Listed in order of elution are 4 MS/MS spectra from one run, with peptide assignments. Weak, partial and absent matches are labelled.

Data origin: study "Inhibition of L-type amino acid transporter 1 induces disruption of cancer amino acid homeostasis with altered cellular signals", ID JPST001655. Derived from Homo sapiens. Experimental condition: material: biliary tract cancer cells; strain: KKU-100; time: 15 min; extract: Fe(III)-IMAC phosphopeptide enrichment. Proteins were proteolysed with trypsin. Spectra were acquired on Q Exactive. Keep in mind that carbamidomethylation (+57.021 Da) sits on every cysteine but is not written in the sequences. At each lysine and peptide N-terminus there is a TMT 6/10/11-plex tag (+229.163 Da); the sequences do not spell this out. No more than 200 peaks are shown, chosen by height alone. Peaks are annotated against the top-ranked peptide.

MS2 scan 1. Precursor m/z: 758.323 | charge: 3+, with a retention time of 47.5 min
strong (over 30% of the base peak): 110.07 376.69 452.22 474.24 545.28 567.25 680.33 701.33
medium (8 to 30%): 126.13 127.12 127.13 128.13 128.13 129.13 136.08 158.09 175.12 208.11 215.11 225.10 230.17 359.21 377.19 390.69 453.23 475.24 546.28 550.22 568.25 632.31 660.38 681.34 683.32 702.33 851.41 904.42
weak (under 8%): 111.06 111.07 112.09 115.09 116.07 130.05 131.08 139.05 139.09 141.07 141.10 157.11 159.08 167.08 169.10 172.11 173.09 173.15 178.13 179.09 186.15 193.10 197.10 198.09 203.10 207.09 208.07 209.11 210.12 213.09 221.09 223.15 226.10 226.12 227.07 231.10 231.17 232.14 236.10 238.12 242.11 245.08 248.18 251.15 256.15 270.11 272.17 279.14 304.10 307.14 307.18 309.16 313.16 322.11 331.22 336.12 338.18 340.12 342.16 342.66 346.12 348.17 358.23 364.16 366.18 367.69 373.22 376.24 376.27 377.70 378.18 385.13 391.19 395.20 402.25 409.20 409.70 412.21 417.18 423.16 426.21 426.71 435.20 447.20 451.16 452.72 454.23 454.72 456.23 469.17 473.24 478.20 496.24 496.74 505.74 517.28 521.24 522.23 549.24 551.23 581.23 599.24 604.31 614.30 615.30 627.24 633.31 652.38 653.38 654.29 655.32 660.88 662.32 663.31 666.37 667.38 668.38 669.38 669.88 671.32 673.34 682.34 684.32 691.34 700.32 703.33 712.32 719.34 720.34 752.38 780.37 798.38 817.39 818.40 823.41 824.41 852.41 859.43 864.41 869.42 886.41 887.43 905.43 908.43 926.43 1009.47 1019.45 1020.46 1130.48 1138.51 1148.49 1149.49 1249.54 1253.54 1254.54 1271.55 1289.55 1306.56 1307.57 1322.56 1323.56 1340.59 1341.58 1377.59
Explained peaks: {"175.12": "y(1)", "232.14": "y(2)", "395.20": "y(3)", "452.22": "y(4)", "567.25": "y(5)", "680.33": "y(6)", "817.39": "y(7)", "409.20": "y(7)++", "904.42": "y(8)", "452.72": "y(8)++", "1019.45": "y(9)", "1148.49": "y(10)", "359.21": "b(1)", "474.24": "b(2)", "545.28": "b(3)", "632.31": "b(4)", "719.34": "b(5)", "887.43": "b(7)", "157.11": "y(1)-H2O", "158.09": "y(1)-NH3", "215.11": "y(2)-NH3", "377.19": "y(3)-H2O", "378.18": "y(3)-NH3", "435.20": "y(4)-NH3", "550.22": "y(5)-NH3", "663.31": "y(6)-NH3", "886.41": "y(8)-H2O", "1130.48": "y(10)-H2O", "456.23": "b(2)-H2O", "614.30": "b(4)-H2O", "701.33": "b(5)-H2O", "798.38": "b(6)-H2O", "869.42": "b(7)-H2O", "926.43": "b(8)-H2O", "1271.55": "b(11)-H3PO4", "331.22": "a(1)", "517.28": "a(3)", "604.31": "a(4)", "691.34": "a(5)", "859.43": "a(7)", "131.08": "int(AS-CO)", "141.07": "int(AS-H2O)", "141.10": "int(PA-CO)", "159.08": "int(AS)", "169.10": "int(PA)", "193.10": "int(GY-CO)", "197.10": "int(SH-CO)", "207.09": "int(SH-H2O)", "221.09": "int(GY)", "223.15": "int(HL-CO)", "225.10": "int(SH)", "226.12": "int(PAG)", "227.07": "int(ED-H2O)", "245.08": "int(ED)", "251.15": "int(HL)", "322.11": "int(DSH-H2O)", "336.12": "int(N[Deamidated]GY)", "338.18": "int(SHL)", "340.12": "int(DSH)", "366.18": "int(HLN[Deamidated])", "469.17": "int(EDSH)", "110.07": "immonium H", "112.09": "immonium R-NH3", "136.08": "immonium Y", "230.17": "cleaved tag", "126.13": "tag reporter", "127.12": "tag reporter", "127.13": "tag reporter", "128.13": "tag reporter", "128.13": "tag reporter", "129.13": "tag reporter", "111.07": "immonium H 13C", "226.10": "int(SH) 13C", "231.17": "cleaved tag 13C", "409.70": "y(7)++ 13C", "453.23": "y(4) 13C", "454.23": "y(4) 13C2", "475.24": "b(2) 13C", "546.28": "b(3) 13C", "551.23": "y(5)-NH3 13C", "568.25": "y(5) 13C", "615.30": "b(4)-H2O 13C", "633.31": "b(4) 13C", "681.34": "y(6) 13C", "682.34": "y(6) 13C2", "702.33": "b(5)-H2O 13C", "703.33": "b(5)-H2O 13C2", "720.34": "b(5) 13C", "818.40": "y(7) 13C", "905.43": "y(8) 13C", "1020.46": "y(9) 13C", "1149.49": "y(10) 13C"}
Potential peptides:
1. EDASSPAGT[Phospho]EDSHLN[Deamidated]GYGR (0.90)
Modifications: phosphorylation on T9 and deamidation on N15
Source protein: Zinc finger protein basonuclin-2 (BNC2, Q6ZN30)
Organism: Homo sapiens
Residues whose order the peaks leave open: P6-A7, G8-T9

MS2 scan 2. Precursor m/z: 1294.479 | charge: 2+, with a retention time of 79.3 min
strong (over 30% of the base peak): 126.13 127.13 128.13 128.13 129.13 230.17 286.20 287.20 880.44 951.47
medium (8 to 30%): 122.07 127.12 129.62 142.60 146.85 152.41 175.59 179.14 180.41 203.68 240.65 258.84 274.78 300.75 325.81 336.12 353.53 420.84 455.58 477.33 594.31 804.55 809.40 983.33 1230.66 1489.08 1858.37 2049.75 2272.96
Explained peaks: {"594.31": "b(4)", "809.40": "b(6)", "880.44": "b(7)", "951.47": "b(8)", "230.17": "cleaved tag", "126.13": "tag reporter", "127.12": "tag reporter", "127.13": "tag reporter", "128.13": "tag reporter", "128.13": "tag reporter", "129.13": "tag reporter"}
Potential peptides:
1. GGSYSQAACS[Phospho]DS[Phospho]AQGSDVS[Phospho]LTA (0.10)
2. GGSYSQAACS[Phospho]DSAQGS[Phospho]DVS[Phospho]LTA (0.10)
3. GGSYSQAACSDS[Phospho]AQGS[Phospho]DVS[Phospho]LTA (0.05)
4. GGSYSQAACS[Phospho]DS[Phospho]AQGS[Phospho]DVSLTA (0.05)
The site of the modification is ambiguous.

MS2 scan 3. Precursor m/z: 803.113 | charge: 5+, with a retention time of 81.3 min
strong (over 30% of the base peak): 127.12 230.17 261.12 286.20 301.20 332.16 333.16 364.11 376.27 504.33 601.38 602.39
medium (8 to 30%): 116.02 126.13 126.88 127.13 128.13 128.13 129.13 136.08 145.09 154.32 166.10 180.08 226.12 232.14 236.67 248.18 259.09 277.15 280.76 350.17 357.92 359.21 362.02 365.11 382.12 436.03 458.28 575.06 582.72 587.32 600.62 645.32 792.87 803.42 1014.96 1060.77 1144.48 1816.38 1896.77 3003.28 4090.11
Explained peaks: {"376.27": "y(1)", "504.33": "y(2)", "601.38": "y(3)", "301.20": "y(3)++", "359.21": "b(1)", "458.28": "b(2)", "587.32": "b(3)", "1144.48": "b(8)-H3PO4", "230.17": "cleaved tag", "126.13": "tag reporter", "127.12": "tag reporter", "127.13": "tag reporter", "128.13": "tag reporter", "128.13": "tag reporter", "129.13": "tag reporter", "602.39": "y(3) 13C"}
Potential peptides:
1. EVEEDS[Phospho]EDEEMS[Phospho]EDEEDDS[Phospho]SGEEVVIPQK (0.30)
2. EVEEDS[Phospho]EDEEMS[Phospho]EDEEDDSS[Phospho]GEEVVIPQK (0.30)
3. EVEEDS[Phospho]EDEEMSEDEEDDS[Phospho]S[Phospho]GEEVVIPQK (0.25)
The site of the modification is ambiguous.
Source protein: Nucleolin (NCL, P19338)
Organism: Homo sapiens

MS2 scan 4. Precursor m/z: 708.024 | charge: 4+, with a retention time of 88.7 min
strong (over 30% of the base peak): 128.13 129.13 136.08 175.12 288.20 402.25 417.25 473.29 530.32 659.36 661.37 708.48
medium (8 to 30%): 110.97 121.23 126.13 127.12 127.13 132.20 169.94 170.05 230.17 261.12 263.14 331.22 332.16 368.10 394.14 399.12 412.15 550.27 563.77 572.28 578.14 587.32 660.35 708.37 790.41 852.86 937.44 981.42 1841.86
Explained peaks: {"175.12": "y(1)", "288.20": "y(2)", "417.25": "y(3)", "661.37": "y(5)", "790.41": "y(6)", "331.22": "b(1)", "402.25": "b(2)", "473.29": "b(3)", "659.36": "b(5)", "937.44": "b(7)", "136.08": "immonium Y", "230.17": "cleaved tag", "126.13": "tag reporter", "127.12": "tag reporter", "127.13": "tag reporter", "128.13": "tag reporter", "129.13": "tag reporter"}
Potential peptides:
1. TAAGEYDS[Phospho]VS[Phospho]ES[Phospho]EDEEMLEIR (0.80)